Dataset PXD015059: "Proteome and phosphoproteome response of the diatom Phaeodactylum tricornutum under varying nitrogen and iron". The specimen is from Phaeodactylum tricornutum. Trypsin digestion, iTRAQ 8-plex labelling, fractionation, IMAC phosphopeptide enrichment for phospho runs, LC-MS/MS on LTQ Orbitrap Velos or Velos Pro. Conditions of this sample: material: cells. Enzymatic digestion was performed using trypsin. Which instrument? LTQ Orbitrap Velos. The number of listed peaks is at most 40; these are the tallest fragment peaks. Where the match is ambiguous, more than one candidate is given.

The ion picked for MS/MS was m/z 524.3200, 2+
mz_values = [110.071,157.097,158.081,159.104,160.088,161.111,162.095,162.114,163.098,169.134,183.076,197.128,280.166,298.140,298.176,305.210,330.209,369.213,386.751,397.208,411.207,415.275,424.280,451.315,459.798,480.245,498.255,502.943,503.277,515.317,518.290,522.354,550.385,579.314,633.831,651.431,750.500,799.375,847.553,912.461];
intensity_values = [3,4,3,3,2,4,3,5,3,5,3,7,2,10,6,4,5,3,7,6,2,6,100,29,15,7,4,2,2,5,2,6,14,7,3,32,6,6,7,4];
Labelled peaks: {"424.280": "y5++", "651.431": "y3", "451.315": "y1", "459.798": "y6++", "550.385": "y2", "298.140": "b3", "579.314": "b6-H2O", "197.128": "internal-PV", "847.553": "y5", "480.245": "b5-H2O", "397.208": "b4", "750.500": "y4", "415.275": "y5-H2O++", "298.176": "internal-PVT", "169.134": "internal-PV-CO", "515.317": "p-H2O++", "498.255": "b5", "305.210": "cleaved tag", "369.213": "a4", "183.076": "b2-H2O", "280.166": "internal-PVT-H2O"}
Match: (+42.01)-SAPVTVK(+304.21) (prob. 0.99)
PTMs: acetylation on the N-terminus and an iTRAQ 8-plex tag on K7
Calculated monoisotopic mass: 1046.6279 Da
Precursor error: -2.3 ppm
Bond coverage: 6 of 6
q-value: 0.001
From protein: Parahox neighbor (PHATRDRAFT_49522, B7GAW6)
Protein positions: 2-8